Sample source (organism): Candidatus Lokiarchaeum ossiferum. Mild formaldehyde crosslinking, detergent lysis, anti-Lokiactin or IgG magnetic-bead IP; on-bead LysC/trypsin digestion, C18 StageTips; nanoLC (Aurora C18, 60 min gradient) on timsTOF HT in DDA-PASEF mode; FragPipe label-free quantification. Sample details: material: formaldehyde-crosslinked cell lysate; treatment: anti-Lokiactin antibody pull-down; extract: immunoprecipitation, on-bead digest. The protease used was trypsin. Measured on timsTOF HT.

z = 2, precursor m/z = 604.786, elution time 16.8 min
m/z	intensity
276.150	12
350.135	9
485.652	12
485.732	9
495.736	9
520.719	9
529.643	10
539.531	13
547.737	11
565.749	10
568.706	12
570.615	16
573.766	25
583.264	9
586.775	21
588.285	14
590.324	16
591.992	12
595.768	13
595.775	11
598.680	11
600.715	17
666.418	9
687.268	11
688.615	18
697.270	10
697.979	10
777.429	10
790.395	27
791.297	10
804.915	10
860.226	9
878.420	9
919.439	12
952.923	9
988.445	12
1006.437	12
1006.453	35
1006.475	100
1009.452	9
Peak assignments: 590.324 y5 | 790.395 y7 | 919.439 y8 | 1006.475 y9 | 988.445 y9-H2O | 595.775 precursor-H2O²⁺
Best match: TTSEEANEISK
Chance of being right: 0.90
Not ruled out: none
Molecular formula: C48H81N13O23; Matched intensity: 29%; From protein: Chromosome partition protein Smc (NEF87_002888, A0ABY6HSX0); Protein positions: 458-468; Measured neutral mass: 1207.557 Da; Residues the ladder does not order: E5-A6, N7-K11